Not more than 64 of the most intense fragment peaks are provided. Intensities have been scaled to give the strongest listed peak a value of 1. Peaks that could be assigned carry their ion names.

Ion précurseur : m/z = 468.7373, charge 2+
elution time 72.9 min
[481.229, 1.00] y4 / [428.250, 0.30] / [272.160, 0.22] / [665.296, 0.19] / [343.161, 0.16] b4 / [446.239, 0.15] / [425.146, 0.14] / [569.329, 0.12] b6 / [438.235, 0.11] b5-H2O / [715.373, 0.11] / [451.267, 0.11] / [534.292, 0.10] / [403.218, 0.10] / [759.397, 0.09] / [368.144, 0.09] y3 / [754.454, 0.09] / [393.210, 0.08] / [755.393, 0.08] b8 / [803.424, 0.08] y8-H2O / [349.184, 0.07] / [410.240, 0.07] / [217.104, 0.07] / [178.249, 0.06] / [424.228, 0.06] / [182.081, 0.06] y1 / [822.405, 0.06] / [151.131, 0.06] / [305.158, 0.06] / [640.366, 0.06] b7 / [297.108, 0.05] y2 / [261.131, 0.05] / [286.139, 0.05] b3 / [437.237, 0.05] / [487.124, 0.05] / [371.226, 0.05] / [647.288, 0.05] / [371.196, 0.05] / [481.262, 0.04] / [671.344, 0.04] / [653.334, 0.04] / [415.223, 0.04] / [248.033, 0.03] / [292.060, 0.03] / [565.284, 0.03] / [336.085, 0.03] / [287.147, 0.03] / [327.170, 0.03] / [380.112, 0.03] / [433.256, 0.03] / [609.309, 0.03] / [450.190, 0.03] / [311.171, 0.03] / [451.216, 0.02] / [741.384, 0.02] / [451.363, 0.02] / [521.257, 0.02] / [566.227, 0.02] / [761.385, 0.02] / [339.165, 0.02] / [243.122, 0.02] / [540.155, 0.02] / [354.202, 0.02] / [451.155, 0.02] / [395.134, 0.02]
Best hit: DVAGIIADY (prob. 99%)
Molecular formula: C42H65N9O15
Precursor error: +0.0 ppm
Share of listed intensity explained: 37%
Bond coverage: 6 of 8
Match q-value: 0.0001
Species: Homo sapiens
Precursor neutral mass: 935.460 Da
Order not fixed by the main ion series: D1-A3

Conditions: The origin of the sample is Homo sapiens. Sample conditions: material: CD34-enriched hematopoietic progenitor cells from mobilized blood; clinical group: benign (no hematological malignancy); extract: HLA class I peptides (W6/32 immunoaffinity); method: nano-LC-MS/MS, Orbitrap Fusion Lumos, CID, positive. A protease was not used on the sample before the peptides were measured. Peptide fragmentation: CID.